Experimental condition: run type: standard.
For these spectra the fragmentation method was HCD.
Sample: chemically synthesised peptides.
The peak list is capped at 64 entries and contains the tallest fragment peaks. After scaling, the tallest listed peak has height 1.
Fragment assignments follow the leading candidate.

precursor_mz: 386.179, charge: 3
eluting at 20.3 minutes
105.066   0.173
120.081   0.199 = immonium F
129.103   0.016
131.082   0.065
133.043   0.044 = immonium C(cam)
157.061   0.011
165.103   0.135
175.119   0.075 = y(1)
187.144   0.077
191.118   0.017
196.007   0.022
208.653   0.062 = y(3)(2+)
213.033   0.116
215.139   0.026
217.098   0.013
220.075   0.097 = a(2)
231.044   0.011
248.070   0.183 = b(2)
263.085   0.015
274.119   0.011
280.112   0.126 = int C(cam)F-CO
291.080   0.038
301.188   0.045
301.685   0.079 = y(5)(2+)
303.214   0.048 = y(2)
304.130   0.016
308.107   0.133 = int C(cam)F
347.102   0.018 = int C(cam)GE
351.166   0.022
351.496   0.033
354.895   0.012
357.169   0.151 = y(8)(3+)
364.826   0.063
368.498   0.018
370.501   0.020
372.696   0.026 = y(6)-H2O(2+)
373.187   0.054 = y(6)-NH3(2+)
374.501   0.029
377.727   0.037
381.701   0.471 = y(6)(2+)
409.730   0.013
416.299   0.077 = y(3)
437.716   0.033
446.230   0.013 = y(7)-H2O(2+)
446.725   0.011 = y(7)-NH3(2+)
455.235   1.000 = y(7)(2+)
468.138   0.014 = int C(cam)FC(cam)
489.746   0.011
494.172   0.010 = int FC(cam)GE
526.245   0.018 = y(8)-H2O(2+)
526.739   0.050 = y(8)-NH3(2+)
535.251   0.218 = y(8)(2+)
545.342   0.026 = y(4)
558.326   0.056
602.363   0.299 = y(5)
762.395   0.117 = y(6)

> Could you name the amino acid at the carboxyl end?
Arginine [R].

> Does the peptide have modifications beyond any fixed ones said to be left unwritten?
Yes. To report: carbamidomethylation on C2 and carbamidomethylation on C4.

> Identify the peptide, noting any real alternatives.
SC(cam)FC(cam)GELKR
Confidence: 99%